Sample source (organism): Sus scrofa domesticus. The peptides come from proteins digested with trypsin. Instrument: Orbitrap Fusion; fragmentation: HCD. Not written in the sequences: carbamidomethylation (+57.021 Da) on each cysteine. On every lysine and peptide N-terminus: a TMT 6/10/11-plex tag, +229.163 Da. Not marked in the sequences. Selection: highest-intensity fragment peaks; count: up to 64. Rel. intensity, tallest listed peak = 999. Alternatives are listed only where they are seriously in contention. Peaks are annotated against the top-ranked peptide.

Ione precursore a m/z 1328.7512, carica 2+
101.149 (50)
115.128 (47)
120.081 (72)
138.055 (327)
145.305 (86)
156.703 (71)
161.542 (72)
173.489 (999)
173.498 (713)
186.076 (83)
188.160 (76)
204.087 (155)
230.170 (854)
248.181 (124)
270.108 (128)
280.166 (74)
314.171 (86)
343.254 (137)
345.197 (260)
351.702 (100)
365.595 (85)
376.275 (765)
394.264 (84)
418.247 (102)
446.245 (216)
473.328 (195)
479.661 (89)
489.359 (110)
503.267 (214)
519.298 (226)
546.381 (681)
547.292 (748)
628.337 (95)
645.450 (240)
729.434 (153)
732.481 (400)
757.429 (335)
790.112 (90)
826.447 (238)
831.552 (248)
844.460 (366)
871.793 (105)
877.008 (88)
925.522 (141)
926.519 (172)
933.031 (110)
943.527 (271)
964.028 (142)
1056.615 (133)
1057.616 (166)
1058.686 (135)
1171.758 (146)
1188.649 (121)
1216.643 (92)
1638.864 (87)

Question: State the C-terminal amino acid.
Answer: Lysine (K)

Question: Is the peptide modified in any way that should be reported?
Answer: No modifications to list.

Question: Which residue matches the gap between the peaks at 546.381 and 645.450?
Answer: Gap of 99.069 observed, consistent with residue mass 99.068 for valine (V).

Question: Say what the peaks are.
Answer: 230.170 [whole tag], 376.275 [y1], 547.292 [b3], 546.381 [y3], 732.481 [y5], 844.460 [b6], 757.429 [b5], 943.527 [b7], 345.197 [b1], 831.552 [y6], 645.450 [y4], 826.447 [b6-H2O], 519.298 [a3], 446.245 [b2], 1057.616 [b8 13C], 729.434 [a5], 1171.758 [y9], 925.522 [b7-H2O], 1058.686 [y8], 1056.615 [b8], 270.108 [internal-GPD], 1188.649 [a9], 489.359 [y2], 418.247 [a2], 1216.643 [b9]

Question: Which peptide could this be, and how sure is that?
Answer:
1. DTTPLSVLCGPDIQVVSVGIK (confidence 99%)

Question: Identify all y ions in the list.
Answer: y1, y2, y3, y4, y5, y6, y8 and y9.

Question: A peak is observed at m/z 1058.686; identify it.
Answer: m/z 1058.686 is due to y8, that is, the last 8 residues (QVVSVGIK), charge 1+.

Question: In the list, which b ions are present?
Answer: b1, b2, b3, b5, b6, b7, b8 and b9.

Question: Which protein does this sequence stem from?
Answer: Collagen alpha-1(VI) chain (A0A480QX91), residues 859 to 879 (other genes whose proteins hold it: 6).